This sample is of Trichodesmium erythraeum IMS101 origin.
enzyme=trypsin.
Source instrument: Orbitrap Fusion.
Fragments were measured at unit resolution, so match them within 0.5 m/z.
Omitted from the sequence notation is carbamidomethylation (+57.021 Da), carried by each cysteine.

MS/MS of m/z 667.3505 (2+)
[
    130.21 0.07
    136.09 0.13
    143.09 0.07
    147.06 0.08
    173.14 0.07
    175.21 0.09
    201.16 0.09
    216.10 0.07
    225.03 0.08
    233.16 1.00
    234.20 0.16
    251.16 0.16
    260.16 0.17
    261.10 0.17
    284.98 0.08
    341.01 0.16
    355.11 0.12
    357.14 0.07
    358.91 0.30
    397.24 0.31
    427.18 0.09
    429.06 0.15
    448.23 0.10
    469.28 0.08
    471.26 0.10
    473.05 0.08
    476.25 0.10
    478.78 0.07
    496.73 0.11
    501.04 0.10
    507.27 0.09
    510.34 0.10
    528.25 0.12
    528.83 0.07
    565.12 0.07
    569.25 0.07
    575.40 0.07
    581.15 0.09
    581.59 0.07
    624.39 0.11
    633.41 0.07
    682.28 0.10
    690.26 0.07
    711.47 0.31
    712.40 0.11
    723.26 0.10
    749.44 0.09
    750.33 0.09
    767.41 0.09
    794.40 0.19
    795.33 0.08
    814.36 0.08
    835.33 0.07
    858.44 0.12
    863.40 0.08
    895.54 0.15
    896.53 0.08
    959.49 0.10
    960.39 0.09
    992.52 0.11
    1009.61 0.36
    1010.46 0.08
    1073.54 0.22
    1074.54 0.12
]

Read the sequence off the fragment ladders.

Precursor m/z 667.3505, charge 2+, neutral mass 1332.686 Da.

y-ion ladder, read starting at the C-terminus, from H2O plus a proton (19.018):
y1 147.06: +128.04 = K/Q
y2 260.16: +113.10 = L/I
y3 397.24: +137.08 = H
y4 510.34: +113.10 = L/I
y5 624.39: +114.05 = N
y6 711.47: +87.08 = S
y7 858.44: +146.97 = a gap consistent with F, or M(+15.99)
y8 959.49: +101.05 = T
y9 1073.54: +114.05 = N
Delta (MH+ - last y): 260.15 = a gap, perhaps E + M, or F + L/I, or L/I + M(+15.99), or P + Y

What the steps support is [260.15 Da]NT[146.97 Da]SNLHL(K/Q); they leave the rest open. Read L as L or I.

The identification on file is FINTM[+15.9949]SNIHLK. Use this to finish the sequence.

Gap 260.15 -> FI (260.152)
Gap 146.97 -> M[+15.9949] (147.035)
Peptide mass: 1332.686 Da (calculated).

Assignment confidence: secure, 99%
Peak annotations: 147.06 = y1, 260.16 = y2, 397.24 = y3, 510.34 = y4, 624.39 = y5, 711.47 = y6, 858.44 = y7, 959.49 = y8, 1073.54 = y9, 476.25 = b4, 130.21 = y1-NH3, 357.14 = b3-H2O, 233.16 = a2, 448.23 = a4, 682.28 = a6, 712.40 = y6 iso1